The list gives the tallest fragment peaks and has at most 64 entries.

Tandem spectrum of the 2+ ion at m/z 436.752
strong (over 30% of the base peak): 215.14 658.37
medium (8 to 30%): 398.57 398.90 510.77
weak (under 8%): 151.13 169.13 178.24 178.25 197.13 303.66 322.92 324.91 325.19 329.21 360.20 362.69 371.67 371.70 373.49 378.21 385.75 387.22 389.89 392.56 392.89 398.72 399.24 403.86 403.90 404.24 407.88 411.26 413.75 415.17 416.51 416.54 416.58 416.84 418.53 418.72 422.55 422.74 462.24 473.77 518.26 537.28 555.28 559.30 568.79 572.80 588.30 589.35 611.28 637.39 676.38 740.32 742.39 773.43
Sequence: VPGAHPVPV
Confidence in the match: 99%
Mods: none
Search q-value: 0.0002
Protein: Protein PML (PML, P29590)
Taxon: Homo sapiens
Precursor neutral mass: 871.489 Da
Residues the ladder does not order: G3-A4
What each peak is:
215.14: y2
411.26: y4
676.38: y7
773.43: y8
387.22: y8^2
197.13: b2
325.19: b4
462.24: b5
559.30: b6
658.37: b7
378.21: b8^2
169.13: a2

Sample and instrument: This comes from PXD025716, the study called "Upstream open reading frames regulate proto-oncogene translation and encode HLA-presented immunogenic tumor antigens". The sample derives from Homo sapiens. Experimental condition: material: CD34-enriched hematopoietic progenitor cells from mobilized blood; clinical group: benign (no hematological malignancy); extract: HLA class I peptides (W6/32 immunoaffinity); method: nano-LC-MS/MS, Orbitrap Fusion Lumos, CID, positive. The analysis was done without digesting the sample with a protease. Fragmentation technique: CID.